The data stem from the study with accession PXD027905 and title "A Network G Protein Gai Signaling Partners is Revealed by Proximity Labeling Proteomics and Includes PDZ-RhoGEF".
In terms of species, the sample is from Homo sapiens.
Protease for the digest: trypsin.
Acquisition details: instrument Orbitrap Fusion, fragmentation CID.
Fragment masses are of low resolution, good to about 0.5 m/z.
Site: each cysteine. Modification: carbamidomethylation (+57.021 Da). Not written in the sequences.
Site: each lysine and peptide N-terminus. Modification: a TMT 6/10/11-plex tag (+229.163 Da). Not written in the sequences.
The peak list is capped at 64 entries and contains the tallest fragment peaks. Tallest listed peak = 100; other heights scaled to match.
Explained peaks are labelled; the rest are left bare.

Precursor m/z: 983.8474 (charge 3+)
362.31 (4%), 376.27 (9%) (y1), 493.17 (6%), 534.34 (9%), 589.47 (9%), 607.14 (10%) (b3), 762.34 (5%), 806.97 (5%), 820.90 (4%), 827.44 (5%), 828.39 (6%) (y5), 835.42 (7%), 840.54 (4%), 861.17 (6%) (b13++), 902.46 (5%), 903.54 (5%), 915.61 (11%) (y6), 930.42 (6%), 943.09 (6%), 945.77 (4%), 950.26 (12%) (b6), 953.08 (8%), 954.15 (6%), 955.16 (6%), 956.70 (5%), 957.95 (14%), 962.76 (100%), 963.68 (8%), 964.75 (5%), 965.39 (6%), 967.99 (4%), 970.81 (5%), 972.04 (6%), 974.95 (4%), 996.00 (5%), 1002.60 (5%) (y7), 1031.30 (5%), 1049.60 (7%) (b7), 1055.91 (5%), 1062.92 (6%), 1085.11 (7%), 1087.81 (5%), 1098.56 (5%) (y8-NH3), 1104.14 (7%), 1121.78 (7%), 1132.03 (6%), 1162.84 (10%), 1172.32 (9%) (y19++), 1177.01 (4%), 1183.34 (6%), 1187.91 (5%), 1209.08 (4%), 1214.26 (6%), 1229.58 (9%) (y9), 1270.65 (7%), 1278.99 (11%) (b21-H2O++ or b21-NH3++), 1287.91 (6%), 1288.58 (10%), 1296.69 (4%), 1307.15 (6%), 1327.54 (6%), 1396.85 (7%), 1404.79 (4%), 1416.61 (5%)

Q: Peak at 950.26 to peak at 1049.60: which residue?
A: Observed 99.34, residue mass 99.07, matched to valine (V).

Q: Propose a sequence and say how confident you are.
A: DM(+15.99)DLTEVITGTLWNLSSHDSIK, 99%

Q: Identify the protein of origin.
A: Catenin delta-1 (CTNND1, O60716), residues 465 to 486.

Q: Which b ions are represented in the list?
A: b3, b6, b7 and b13.